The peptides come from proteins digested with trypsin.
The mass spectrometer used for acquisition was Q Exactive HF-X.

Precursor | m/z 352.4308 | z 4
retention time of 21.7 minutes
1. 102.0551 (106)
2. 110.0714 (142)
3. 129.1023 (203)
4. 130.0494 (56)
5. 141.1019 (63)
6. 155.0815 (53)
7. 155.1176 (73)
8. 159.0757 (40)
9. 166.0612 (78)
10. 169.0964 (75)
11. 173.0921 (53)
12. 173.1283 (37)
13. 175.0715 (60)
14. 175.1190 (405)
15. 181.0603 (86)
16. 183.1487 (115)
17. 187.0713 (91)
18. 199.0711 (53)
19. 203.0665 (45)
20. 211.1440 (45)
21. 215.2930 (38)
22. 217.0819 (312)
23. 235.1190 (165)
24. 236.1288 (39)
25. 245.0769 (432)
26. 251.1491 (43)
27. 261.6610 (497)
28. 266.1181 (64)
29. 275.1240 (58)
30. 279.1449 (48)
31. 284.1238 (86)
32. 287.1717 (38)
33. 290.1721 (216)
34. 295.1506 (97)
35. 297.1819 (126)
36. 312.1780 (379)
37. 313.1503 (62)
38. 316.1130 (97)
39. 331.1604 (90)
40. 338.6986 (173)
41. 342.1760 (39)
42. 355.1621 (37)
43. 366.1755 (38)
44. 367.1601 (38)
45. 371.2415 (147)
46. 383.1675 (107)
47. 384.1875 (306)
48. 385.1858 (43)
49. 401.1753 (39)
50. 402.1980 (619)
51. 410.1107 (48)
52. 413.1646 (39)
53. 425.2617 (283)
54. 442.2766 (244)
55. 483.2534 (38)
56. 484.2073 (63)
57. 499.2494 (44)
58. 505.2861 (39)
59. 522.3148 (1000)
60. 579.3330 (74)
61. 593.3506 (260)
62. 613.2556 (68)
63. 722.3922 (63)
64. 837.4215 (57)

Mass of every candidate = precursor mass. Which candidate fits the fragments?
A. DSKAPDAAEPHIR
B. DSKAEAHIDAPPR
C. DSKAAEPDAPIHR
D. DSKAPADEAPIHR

Answer: D (DSKAPADEAPIHR). b and y ions with a match: 9 for A, 4 for B, 10 for C and 13 for D.

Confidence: firm, 99%
Interpreted peaks: imm(E) 102.0551, imm(H) 110.0714, internal-AP-CO 141.1019, internal-AD-CO 159.0757, internal-AP 169.0964, a2 175.0715, y1 175.1190, internal-PI-CO 183.1487, internal-AD 187.0713, b2 203.0665, internal-PI 211.1440, internal-DE-CO 217.0819, internal-DE 245.0769, internal-IH 251.1491, y4^2+ 261.6610, internal-PAD 284.1238, internal-SKA 287.1717, y2-NH3 295.1506, y5^2+ 297.1819, y2 312.1780, b3-H2O 313.1503, internal-ADE 316.1130, b3 331.1604, internal-APAD 355.1621, b4-H2O 384.1875, b4 402.1980, internal-PADE 413.1646, y3 425.2617, internal-PADEA 484.2073, b5 499.2494, y4-NH3 505.2861, y4 522.3148, y5 593.3506, y6 722.3922, y7 837.4215